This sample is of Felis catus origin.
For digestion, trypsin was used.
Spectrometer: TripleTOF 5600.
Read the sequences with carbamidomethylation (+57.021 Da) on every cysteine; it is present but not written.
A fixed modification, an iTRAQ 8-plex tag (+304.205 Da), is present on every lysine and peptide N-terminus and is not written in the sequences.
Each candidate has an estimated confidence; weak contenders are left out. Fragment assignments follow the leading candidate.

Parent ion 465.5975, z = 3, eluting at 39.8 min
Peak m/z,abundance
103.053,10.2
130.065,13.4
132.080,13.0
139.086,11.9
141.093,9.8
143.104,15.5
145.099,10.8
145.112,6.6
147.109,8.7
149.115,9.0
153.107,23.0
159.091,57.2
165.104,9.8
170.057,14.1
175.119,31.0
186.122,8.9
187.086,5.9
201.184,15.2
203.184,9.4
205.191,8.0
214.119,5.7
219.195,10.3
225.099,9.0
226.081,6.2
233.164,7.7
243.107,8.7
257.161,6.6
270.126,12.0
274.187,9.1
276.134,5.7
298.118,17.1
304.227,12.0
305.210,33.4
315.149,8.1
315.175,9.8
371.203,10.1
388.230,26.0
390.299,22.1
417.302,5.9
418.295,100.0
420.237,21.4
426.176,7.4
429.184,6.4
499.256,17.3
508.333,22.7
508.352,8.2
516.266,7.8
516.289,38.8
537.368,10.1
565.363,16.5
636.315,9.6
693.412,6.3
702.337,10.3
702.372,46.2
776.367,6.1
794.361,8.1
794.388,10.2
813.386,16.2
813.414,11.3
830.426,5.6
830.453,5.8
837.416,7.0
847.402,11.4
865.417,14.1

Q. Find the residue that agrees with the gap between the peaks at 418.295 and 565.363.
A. A difference of 147.068 is observed; it matches phenylalanine (F), residue mass 147.068.

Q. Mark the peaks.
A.
  159.09 imm W
  175.12 y1
  186.12 internal-NV-28
  214.12 internal-NV
  243.11 internal-QN
  257.16 y2-17
  274.19 y2
  276.13 internal-FQ
  305.21 cleaved tag
  371.20 y3-17
  388.23 y3
  390.30 a1
  418.30 b1
  499.26 y4-17
  516.29 y4
  537.37 a2
  565.36 b2
  702.37 y5
  830.43 y6

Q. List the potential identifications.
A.
1. IFQWQNVR (prob. 0.99)